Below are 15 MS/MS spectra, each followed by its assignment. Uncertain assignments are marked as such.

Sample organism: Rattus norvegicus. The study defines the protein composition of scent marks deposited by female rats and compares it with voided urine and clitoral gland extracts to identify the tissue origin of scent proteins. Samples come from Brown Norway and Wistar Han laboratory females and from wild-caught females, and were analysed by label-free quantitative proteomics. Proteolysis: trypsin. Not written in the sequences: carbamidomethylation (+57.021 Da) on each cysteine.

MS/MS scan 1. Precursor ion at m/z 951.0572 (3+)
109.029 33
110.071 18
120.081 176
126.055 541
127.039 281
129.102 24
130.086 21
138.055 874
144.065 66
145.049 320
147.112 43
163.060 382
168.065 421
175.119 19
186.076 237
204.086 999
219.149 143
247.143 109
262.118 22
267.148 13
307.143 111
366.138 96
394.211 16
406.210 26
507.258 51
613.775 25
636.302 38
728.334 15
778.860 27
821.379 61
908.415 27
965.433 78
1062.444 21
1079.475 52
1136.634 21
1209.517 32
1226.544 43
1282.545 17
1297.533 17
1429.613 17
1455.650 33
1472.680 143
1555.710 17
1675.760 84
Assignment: VFFN[+1378.4757]GSGQETVCK, fairly high
Chemical formula: C116H183N19O61S
Precursor error: -0.9 ppm
Taxon: Rattus norvegicus
Ion assignments: 120.081: immonium F | 129.102: y1-18 | 130.086: y1-17 | 138.055: HexNAc fragment oxonium | 144.065: HexNAc fragment oxonium | 147.112: y1 | 168.065: HexNAc-2H2O oxonium | 186.076: HexNAc-H2O oxonium | 204.086: HexNAc oxonium | 219.149: a2 | 247.143: b2 | 262.118: internal FN | 307.143: y2 | 366.138: HexHexNAc oxonium | 394.211: b3 | 406.210: y3 | 507.258: y4 | 613.775: y11^2 | 636.302: y5 | 821.379: y7 | 908.415: y8 | 965.433: y9 | 1062.444: y10-17 | 1079.475: y10 | 1209.517: y11-17 | 1226.544: y11 | 1472.680: Y0 | 1675.760: Y1

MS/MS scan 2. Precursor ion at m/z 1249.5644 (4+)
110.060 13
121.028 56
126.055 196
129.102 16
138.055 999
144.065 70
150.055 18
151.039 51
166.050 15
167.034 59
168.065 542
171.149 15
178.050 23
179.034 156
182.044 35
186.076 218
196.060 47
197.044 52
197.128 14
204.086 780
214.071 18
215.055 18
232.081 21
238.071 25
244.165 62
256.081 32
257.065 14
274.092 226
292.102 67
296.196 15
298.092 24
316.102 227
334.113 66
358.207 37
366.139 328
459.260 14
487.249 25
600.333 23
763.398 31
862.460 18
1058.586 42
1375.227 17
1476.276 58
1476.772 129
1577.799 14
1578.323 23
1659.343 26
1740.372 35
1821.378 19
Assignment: VVSVDISFRPVN[+2245.7990]ETFPVVYIENPK isolated at M+1, fairly high
Chemical formula: C214H337N37O98
Ion assignments: 129.102: y1-18 | 138.055: HexNAc fragment oxonium | 144.065: HexNAc fragment oxonium | 168.065: HexNAc-2H2O oxonium | 171.149: a2 | 186.076: HexNAc-H2O oxonium | 197.128: internal PV | 204.086: HexNAc oxonium | 244.165: y2 | 274.092: NeuAc-H2O oxonium | 292.102: NeuAc oxonium | 296.196: internal PVV | 358.207: y3 | 366.139: HexHexNAc oxonium | 459.260: internal PVVY | 487.249: y4 | 600.333: y5 | 763.398: y6 | 862.460: y7 | 1058.586: y9 | 1476.276: Y1^2 | 1476.772: Y1^2+i | 1577.799: Y2^2

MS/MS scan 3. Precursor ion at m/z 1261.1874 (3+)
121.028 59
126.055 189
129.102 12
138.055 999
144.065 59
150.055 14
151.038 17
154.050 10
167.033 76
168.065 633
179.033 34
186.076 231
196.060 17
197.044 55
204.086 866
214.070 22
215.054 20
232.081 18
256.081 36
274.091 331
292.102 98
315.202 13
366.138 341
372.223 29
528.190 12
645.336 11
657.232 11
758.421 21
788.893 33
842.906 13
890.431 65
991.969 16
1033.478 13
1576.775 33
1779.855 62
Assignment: KN[+2204.7724]STLCDLCIGPAK, fairly high
Chemical formula: C149H249N25O83S2
Precursor error: -1.8 ppm
Ion assignments: 129.102: y1-18 | 138.055: HexNAc fragment oxonium | 144.065: HexNAc fragment oxonium | 168.065: HexNAc-2H2O oxonium | 186.076: HexNAc-H2O oxonium | 204.086: HexNAc oxonium | 274.091: NeuAc-H2O oxonium | 292.102: NeuAc oxonium | 315.202: y3 | 366.138: HexHexNAc oxonium | 372.223: y4 | 528.190: Hex2HexNAc oxonium | 645.336: y6 | 657.232: HexHexNAcNeuAc oxonium | 758.421: y7 | 788.893: Y0^2 | 890.431: Y1^2 | 991.969: Y2^2 | 1033.478: y9 | 1576.775: Y0 | 1779.855: Y1

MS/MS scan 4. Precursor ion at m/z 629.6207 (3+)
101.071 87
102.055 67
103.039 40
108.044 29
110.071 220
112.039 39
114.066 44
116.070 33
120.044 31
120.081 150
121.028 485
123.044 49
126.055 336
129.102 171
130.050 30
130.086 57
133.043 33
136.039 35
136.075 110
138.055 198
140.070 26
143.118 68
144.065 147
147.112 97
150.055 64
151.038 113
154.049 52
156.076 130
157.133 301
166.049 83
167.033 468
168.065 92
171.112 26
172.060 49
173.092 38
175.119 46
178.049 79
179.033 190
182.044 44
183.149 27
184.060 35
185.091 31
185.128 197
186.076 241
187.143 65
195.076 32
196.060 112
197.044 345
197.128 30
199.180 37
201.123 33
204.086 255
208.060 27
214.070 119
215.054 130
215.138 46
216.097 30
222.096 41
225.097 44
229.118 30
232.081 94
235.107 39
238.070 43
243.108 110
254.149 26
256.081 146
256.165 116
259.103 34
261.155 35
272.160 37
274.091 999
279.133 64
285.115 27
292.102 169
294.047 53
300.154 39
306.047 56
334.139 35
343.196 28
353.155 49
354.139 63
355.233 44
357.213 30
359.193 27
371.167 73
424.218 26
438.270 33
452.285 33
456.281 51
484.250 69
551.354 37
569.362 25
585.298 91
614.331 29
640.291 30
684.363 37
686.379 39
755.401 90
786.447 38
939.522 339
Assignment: AIAVTLQSH + O-linked sugar of composition HexNAc1Hex1NeuAc2 (+947.323 Da) (site open), fairly high
Ion assignments: 101.071: immonium Q | 110.071: immonium H | 138.055: HexNAc fragment oxonium | 143.118: internal AV-28 | 144.065: HexNAc fragment oxonium | 156.076: y1 | 157.133: a2 | 168.065: HexNAc-2H2O oxonium | 171.112: internal AV | 185.128: b2 | 186.076: HexNAc-H2O oxonium | 187.143: internal TL-28 | 197.128: internal TL-18 | 201.123: internal VT | 204.086: HexNAc oxonium | 215.138: internal TL | 216.097: internal QS | 225.097: y2-18 | 243.108: y2 | 254.149: internal AVT-18 | 256.165: b3 | 272.160: internal AVT | 274.091: NeuAc-H2O oxonium | 292.102: NeuAc oxonium | 343.196: internal TLQ | 353.155: y3-18 | 354.139: y3-17 | 355.233: b4 | 371.167: y3 | 438.270: b5-18 | 456.281: b5 | 484.250: y4 | 551.354: b6-18 | 569.362: b6 | 585.298: y5 | 684.363: y6 | 755.401: y7 | 939.522: Y0

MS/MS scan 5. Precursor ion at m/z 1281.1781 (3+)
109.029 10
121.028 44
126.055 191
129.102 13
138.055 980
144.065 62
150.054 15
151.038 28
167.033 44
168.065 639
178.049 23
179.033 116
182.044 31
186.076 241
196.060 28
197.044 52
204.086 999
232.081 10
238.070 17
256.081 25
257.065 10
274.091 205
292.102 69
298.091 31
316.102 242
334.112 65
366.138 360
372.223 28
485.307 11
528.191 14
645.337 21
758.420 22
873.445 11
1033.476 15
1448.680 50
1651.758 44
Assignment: NSTLCDLCIGPAK, glycosylated (about 2393 Da of glycan, composition uncertain), fairly high
Ion assignments: 129.102: y1-18 | 138.055: HexNAc fragment oxonium | 144.065: HexNAc fragment oxonium | 168.065: HexNAc-2H2O oxonium | 186.076: HexNAc-H2O oxonium | 204.086: HexNAc oxonium | 274.091: NeuAc-H2O oxonium | 292.102: NeuAc oxonium | 366.138: HexHexNAc oxonium | 372.223: y4 | 485.307: y5 | 528.191: Hex2HexNAc oxonium | 645.337: y6 | 758.420: y7 | 873.445: y8 | 1033.476: y9 | 1448.680: Y0 | 1651.758: Y1

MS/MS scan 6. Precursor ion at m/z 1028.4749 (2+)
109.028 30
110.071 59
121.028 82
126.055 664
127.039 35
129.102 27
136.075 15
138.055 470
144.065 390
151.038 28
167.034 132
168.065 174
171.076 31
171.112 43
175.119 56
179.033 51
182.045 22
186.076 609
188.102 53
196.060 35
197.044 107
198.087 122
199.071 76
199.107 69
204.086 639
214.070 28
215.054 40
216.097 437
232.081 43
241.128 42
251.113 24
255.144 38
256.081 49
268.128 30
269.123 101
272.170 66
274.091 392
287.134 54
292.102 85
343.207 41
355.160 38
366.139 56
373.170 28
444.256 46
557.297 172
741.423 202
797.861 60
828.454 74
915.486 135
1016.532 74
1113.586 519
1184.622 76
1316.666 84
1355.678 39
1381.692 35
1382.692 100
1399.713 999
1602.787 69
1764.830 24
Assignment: NTAPTSSPSITAPR, carrying O-linked sugar of composition HexNAc1Hex1NeuAc1 (+656.228 Da) at an undetermined site, fairly high
Ion assignments: 138.055: HexNAc fragment oxonium | 144.065: HexNAc fragment oxonium | 168.065: HexNAc-2H2O oxonium | 171.112: internal PT-28 | 175.119: y1 | 186.076: HexNAc-H2O oxonium | 188.102: a2 | 198.087: b2-18 | 199.071: b2-17 | 199.107: internal PT | 204.086: HexNAc oxonium | 216.097: b2 | 255.144: y2-17 | 269.123: b3-18 | 272.170: y2 | 274.091: NeuAc-H2O oxonium | 287.134: b3 | 292.102: NeuAc oxonium | 343.207: y3 | 366.139: HexHexNAc oxonium | 373.170: internal PTSS | 444.256: y4 | 557.297: y11^2 | 741.423: y7 | 828.454: y8 | 915.486: y9 | 1016.532: y10 | 1113.586: y11 | 1184.622: y12 | 1399.713: Y0 | 1602.787: Y1

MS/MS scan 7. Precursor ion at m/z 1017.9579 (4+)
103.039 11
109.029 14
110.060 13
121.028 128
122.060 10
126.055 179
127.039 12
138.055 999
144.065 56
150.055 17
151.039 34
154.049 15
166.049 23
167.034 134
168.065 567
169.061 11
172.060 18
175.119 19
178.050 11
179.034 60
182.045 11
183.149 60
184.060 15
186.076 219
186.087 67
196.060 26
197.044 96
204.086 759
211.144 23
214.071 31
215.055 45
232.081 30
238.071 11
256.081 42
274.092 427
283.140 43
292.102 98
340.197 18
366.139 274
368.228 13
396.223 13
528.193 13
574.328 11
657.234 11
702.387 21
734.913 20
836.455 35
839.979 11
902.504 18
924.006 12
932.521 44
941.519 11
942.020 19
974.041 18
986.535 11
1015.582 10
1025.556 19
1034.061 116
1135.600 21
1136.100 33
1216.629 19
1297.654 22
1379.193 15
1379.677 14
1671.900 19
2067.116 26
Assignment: GQPIPNKN[+2204.7724]LTVQVNSVR, fairly high
Chemical formula: C164H274N32O86
Precursor error: -0.6 ppm
Ion assignments: 138.055: HexNAc fragment oxonium | 144.065: HexNAc fragment oxonium | 168.065: HexNAc-2H2O oxonium | 169.061: b2-17 | 175.119: y1 | 183.149: internal PI-28 | 186.076: HexNAc-H2O oxonium | 186.087: b2 | 204.086: HexNAc oxonium | 211.144: internal PI | 274.092: NeuAc-H2O oxonium | 283.140: b3 | 292.102: NeuAc oxonium | 340.197: internal PNK | 366.139: HexHexNAc oxonium | 368.228: a4 | 396.223: b4 | 528.193: Hex2HexNAc oxonium | 574.328: y5 | 657.234: HexHexNAcNeuAc oxonium | 702.387: y6 | 734.913: y13^2 | 836.455: b16-18^2 | 839.979: y15^2 | 902.504: y8 | 932.521: Y0^2 | 1015.582: y9 | 1034.061: Y1^2 | 1135.600: Y2^2 | 1136.100: Y2^2+i | 1216.629: Y3^2 | 1297.654: Y4^2 | 1671.900: b16-18 | 2067.116: Y1

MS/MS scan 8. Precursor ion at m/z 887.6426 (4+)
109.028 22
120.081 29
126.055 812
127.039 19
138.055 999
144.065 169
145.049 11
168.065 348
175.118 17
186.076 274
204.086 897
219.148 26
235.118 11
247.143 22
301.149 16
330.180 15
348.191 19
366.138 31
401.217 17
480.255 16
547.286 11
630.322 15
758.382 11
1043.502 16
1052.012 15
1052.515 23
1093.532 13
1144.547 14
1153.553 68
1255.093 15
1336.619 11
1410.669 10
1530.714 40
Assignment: VFTAQTQPHEEQLNGTFR with an N-glycan of about 1445 Da, composition not settled, fairly high
Ion assignments: 120.081: immonium F | 138.055: HexNAc fragment oxonium | 144.065: HexNAc fragment oxonium | 168.065: HexNAc-2H2O oxonium | 175.118: y1 | 186.076: HexNAc-H2O oxonium | 204.086: HexNAc oxonium | 219.148: a2 | 235.118: internal PH | 247.143: b2 | 301.149: internal TAQ | 330.180: b3-18 | 348.191: b3 | 366.138: HexHexNAc oxonium | 401.217: b4-18 | 480.255: y4 | 547.286: b5 | 630.322: b6-18 | 758.382: b7-18 | 1052.012: Y0^2 | 1052.515: Y0^2+i | 1093.532: y9 | 1153.553: Y1^2 | 1255.093: Y2^2

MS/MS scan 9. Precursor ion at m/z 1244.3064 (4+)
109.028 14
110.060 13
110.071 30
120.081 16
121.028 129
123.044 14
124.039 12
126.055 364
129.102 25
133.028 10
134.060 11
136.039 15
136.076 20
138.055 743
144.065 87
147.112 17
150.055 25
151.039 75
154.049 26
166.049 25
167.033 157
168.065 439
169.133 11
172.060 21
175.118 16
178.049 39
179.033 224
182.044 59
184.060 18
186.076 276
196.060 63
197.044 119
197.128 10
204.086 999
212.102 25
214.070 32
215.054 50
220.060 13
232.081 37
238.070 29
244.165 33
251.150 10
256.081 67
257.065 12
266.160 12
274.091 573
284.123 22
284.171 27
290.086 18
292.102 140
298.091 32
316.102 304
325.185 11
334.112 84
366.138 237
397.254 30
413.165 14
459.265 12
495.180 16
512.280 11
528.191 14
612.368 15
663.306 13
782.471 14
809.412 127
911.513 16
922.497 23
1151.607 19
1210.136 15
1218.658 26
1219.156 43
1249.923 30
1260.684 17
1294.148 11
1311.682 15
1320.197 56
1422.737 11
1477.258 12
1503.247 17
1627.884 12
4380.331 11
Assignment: KQILEGLEFNLTQIPEADIHK carrying about 2538 Da of N-glycan of unsettled composition, fairly high
Ion assignments: 110.071: immonium H | 120.081: b2-18^2 | 129.102: y1-18 | 138.055: HexNAc fragment oxonium | 144.065: HexNAc fragment oxonium | 147.112: y1 | 168.065: HexNAc-2H2O oxonium | 186.076: HexNAc-H2O oxonium | 204.086: HexNAc oxonium | 251.150: internal IH | 266.160: y2-18 | 274.091: NeuAc-H2O oxonium | 284.171: y2 | 292.102: NeuAc oxonium | 366.138: HexHexNAc oxonium | 397.254: y3 | 413.165: internal PEAD | 512.280: y4 | 528.191: Hex2HexNAc oxonium | 612.368: b5 | 663.306: internal PEADIH | 782.471: b7 | 809.412: y7 | 911.513: b8 | 922.497: y8 | 1151.607: y10 | 1218.658: Y0^2 | 1219.156: Y0^2+i | 1320.197: Y1^2

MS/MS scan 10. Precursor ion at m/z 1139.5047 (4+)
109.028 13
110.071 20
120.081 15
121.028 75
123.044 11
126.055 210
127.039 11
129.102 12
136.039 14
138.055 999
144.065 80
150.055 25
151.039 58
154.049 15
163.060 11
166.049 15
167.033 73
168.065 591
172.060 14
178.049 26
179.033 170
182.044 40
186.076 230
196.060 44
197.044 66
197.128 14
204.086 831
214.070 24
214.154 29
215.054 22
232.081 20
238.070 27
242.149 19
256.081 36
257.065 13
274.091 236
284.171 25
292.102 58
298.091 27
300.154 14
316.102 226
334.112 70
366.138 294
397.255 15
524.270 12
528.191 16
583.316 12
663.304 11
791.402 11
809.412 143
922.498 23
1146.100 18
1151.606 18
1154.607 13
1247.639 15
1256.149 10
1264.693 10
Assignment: QILEGLEFN[+2245.7990]LTQIPEADIHK isolated at M+1, fairly high
Chemical formula: C190H305N33O94
Ion assignments: 110.071: immonium H | 120.081: immonium F | 129.102: y1-18 | 138.055: HexNAc fragment oxonium | 144.065: HexNAc fragment oxonium | 168.065: HexNAc-2H2O oxonium | 186.076: HexNAc-H2O oxonium | 204.086: HexNAc oxonium | 214.154: a2 | 242.149: b2 | 274.091: NeuAc-H2O oxonium | 284.171: y2 | 292.102: NeuAc oxonium | 300.154: internal LEG | 366.138: HexHexNAc oxonium | 397.255: y3 | 524.270: b5-17 | 528.191: Hex2HexNAc oxonium | 583.316: y5 | 663.304: internal PEADIH | 791.402: y7-18 | 809.412: y7 | 922.498: y8 | 1151.606: y10 | 1154.607: Y0^2 | 1256.149: Y1^2 | 1264.693: y11

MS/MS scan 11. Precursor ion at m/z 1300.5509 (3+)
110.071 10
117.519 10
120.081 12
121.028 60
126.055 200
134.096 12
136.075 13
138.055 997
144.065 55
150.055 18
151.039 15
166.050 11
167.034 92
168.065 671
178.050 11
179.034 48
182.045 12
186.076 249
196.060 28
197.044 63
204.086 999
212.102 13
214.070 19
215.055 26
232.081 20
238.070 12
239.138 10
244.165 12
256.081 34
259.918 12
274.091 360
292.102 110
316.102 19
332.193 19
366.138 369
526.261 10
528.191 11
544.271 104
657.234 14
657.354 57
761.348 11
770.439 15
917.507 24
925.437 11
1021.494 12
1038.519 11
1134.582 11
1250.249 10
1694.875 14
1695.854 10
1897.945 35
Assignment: YTGN[+2204.7724]ASALFILPDQGK, fairly high
Chemical formula: C161H255N25O85
Precursor error: -2.3 ppm
Ion assignments: 120.081: immonium F | 136.075: immonium Y | 138.055: HexNAc fragment oxonium | 144.065: HexNAc fragment oxonium | 168.065: HexNAc-2H2O oxonium | 186.076: HexNAc-H2O oxonium | 204.086: HexNAc oxonium | 274.091: NeuAc-H2O oxonium | 292.102: NeuAc oxonium | 332.193: y3 | 366.138: HexHexNAc oxonium | 526.261: y5-18 | 528.191: Hex2HexNAc oxonium | 544.271: y5 | 657.234: HexHexNAcNeuAc oxonium | 657.354: y6 | 761.348: b8-17 | 770.439: y7 | 917.507: y8 | 925.437: b9 | 1021.494: b10-17 | 1038.519: b10 | 1134.582: b11-17 | 1694.875: Y0 | 1897.945: Y1

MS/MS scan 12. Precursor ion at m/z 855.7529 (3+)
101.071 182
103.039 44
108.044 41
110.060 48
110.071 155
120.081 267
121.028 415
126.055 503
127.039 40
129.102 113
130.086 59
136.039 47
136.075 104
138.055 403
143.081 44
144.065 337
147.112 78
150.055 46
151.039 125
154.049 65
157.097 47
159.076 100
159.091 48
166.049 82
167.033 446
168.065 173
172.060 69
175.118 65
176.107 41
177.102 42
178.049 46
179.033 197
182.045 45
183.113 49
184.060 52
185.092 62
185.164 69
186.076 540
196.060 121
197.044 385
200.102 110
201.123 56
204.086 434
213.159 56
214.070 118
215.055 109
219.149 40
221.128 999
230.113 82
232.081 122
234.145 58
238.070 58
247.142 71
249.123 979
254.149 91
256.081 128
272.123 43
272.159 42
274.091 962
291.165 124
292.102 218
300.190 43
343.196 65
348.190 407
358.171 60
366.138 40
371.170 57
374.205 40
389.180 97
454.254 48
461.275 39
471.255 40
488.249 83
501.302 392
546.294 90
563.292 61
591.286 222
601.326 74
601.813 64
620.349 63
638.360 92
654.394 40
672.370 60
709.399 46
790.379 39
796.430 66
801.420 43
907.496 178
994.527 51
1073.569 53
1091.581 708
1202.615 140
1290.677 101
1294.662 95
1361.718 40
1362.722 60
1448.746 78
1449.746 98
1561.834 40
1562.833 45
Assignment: no confident match

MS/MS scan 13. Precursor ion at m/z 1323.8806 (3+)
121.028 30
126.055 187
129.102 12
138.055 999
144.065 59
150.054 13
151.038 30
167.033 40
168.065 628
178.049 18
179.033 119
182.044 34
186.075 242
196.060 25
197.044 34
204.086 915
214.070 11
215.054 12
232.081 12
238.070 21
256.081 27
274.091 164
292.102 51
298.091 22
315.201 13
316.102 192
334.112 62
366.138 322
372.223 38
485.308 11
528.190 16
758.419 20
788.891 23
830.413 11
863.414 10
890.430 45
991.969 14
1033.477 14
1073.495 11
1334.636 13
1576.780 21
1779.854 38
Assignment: KNSTLCDLCIGPAK carrying about 2393 Da of N-glycan of unsettled composition, fairly high
Ion assignments: 129.102: y1-18 | 138.055: HexNAc fragment oxonium | 144.065: HexNAc fragment oxonium | 168.065: HexNAc-2H2O oxonium | 186.075: HexNAc-H2O oxonium | 204.086: HexNAc oxonium | 274.091: NeuAc-H2O oxonium | 292.102: NeuAc oxonium | 315.201: y3 | 366.138: HexHexNAc oxonium | 372.223: y4 | 485.308: y5 | 528.190: Hex2HexNAc oxonium | 758.419: y7 | 788.891: Y0^2 | 890.430: Y1^2 | 991.969: Y2^2 | 1033.477: y9 | 1334.636: y12 | 1576.780: Y0 | 1779.854: Y1

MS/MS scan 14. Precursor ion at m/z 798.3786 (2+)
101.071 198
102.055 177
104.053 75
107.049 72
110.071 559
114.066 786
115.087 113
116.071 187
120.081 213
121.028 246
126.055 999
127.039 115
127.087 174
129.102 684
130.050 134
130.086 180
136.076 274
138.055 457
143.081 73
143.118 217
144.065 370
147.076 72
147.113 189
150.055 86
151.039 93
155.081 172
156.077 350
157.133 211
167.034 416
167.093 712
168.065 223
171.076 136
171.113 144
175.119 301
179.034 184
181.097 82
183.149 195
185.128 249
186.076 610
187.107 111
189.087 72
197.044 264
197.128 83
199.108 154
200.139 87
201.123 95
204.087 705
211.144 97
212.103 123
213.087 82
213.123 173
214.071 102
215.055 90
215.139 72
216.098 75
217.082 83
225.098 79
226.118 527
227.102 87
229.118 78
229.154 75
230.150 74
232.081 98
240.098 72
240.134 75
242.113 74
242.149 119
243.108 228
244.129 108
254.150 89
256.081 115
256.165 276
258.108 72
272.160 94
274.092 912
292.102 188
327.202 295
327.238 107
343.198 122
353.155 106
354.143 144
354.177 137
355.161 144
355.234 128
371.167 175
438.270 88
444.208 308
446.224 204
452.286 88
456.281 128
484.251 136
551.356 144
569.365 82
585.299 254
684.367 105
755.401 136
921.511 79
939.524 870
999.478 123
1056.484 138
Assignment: AIAVTLQSH and O-linked sugar of composition HexNAc1Hex1NeuAc1 (+656.228 Da), position not fixed by the fragments, fairly high
Ion assignments: 101.071: immonium Q | 110.071: immonium H | 138.055: HexNAc fragment oxonium | 144.065: HexNAc fragment oxonium | 156.077: y1 | 157.133: a2 | 168.065: HexNAc-2H2O oxonium | 185.128: b2 | 186.076: HexNAc-H2O oxonium | 204.087: HexNAc oxonium | 225.098: y2-18 | 243.108: y2 | 254.150: internal AVT-18 | 256.165: b3 | 272.160: internal AVT | 274.092: NeuAc-H2O oxonium | 292.102: NeuAc oxonium | 327.238: a4 | 343.198: internal TLQ | 353.155: y3-18 | 354.143: y3-17 | 355.234: b4 | 371.167: y3 | 438.270: b5-18 | 456.281: b5 | 484.251: y4 | 551.356: b6-18 | 569.365: b6 | 585.299: y5 | 684.367: y6 | 755.401: y7 | 939.524: Y0

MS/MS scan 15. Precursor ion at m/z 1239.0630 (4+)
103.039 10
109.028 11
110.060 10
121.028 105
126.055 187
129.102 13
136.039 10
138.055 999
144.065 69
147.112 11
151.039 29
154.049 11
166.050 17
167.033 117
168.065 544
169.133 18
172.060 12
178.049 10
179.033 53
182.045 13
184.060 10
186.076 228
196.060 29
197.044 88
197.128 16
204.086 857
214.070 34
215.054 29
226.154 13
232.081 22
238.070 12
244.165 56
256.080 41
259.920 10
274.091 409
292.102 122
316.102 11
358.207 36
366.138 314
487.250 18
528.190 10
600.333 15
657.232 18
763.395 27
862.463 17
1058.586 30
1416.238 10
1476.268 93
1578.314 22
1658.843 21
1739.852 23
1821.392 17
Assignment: VVSVDISFRPVN[+2204.7724]ETFPVVYIENPK, fairly high
Chemical formula: C212H334N36O98
Precursor error: -0.6 ppm
Ion assignments: 129.102: y1-18 | 138.055: HexNAc fragment oxonium | 144.065: HexNAc fragment oxonium | 147.112: y1 | 168.065: HexNAc-2H2O oxonium | 169.133: internal PV-28 | 186.076: HexNAc-H2O oxonium | 197.128: internal PV | 204.086: HexNAc oxonium | 226.154: y2-18 | 244.165: y2 | 274.091: NeuAc-H2O oxonium | 292.102: NeuAc oxonium | 358.207: y3 | 366.138: HexHexNAc oxonium | 487.250: y4 | 528.190: Hex2HexNAc oxonium | 600.333: y5 | 657.232: HexHexNAcNeuAc oxonium | 763.395: y6 | 862.463: y7 | 1058.586: y9 | 1476.268: Y1^2 | 1658.843: Y3^2 | 1739.852: Y4^2